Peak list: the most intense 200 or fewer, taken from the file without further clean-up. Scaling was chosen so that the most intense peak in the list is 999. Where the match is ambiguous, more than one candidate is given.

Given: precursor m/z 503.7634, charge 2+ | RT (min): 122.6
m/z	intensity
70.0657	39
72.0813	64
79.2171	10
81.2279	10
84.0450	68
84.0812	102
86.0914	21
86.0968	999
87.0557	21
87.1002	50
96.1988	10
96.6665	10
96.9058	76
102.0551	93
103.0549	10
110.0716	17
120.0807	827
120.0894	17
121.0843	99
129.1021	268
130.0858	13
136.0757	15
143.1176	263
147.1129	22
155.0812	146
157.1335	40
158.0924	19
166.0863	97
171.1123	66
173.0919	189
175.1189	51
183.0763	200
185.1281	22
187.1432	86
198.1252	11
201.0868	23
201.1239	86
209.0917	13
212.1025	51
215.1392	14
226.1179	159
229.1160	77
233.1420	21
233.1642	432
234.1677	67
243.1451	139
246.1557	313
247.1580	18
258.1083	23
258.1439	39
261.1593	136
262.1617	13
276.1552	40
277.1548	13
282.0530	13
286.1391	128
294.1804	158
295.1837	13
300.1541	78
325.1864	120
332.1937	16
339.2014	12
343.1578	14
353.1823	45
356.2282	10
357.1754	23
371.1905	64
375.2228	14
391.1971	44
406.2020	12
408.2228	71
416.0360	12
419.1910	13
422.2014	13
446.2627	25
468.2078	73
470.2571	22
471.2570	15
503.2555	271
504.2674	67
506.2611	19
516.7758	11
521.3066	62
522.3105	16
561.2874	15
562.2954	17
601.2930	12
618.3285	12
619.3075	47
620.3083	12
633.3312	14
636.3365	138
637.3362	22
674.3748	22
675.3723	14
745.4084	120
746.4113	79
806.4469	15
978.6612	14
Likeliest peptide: EAGLDLNKF (99%)
Mods: none
Elemental formula: C45H71N11O15
Calculated mass: 1005.5131 Da
Share of listed intensity explained: 59%
Neutral mass: 1005.512 Da
Residues the ladder does not order: E1-A2
Ions assigned: 84.0450 -> E-H2O immonium; 84.0812 -> K-NH3 immonium; 86.0968 -> L/I immonium; 87.0557 -> N immonium; 87.1002 -> L/I immonium iso1; 102.0551 -> a1; 120.0807 -> F immonium; 121.0843 -> F immonium iso1; 143.1176 -> int GL-CO; 166.0863 -> y1; 171.1123 -> int GL; 173.0919 -> a2; 183.0763 -> b2-H2O; 201.0868 -> b2; 201.1239 -> int LD-CO; 229.1160 -> int LD; 243.1451 -> int NK; 258.1083 -> b3; 261.1593 -> y4++; 277.1548 -> y2-NH3; 286.1391 -> int GLD; 294.1804 -> y2; 295.1837 -> y2 iso1; 353.1823 -> b4-H2O; 356.2282 -> int LNK; 357.1754 -> int AGLD; 371.1905 -> b4; 391.1971 -> y3-NH3; 408.2228 -> y3; 468.2078 -> b5-H2O; 471.2570 -> int DLNK; 521.3066 -> y4; 522.3105 -> y4 iso1; 618.3285 -> y5-H2O; 619.3075 -> y5-NH3; 620.3083 -> y5-NH3 iso1; 636.3365 -> y5; 637.3362 -> y5 iso1; 806.4469 -> y7
Probably mixed in: FLAIDAVEK, 2+, precursor 503.28. Ions: 147.1129 -> y1; 276.1552 -> y2; 332.1937 -> b3; 375.2228 -> y3; 446.2627 -> y4; 561.2874 -> y5; 674.3748 -> y6; 745.4084 -> y7

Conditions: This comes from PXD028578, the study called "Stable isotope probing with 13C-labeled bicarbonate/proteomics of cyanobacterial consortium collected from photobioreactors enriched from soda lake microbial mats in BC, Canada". Conditions of this sample: organism: cyanobacterial consortium (Candidatus Phormidium alkaliphilum with heterotrophic bacteria); material: cell pellet; treatment: 13C-bicarbonate (2% 13C); setting: stirred photobioreactor, 16:8 h light:dark. The peptides result from digestion with trypsin. Spectra were recorded on Q Exactive using HCD fragmentation.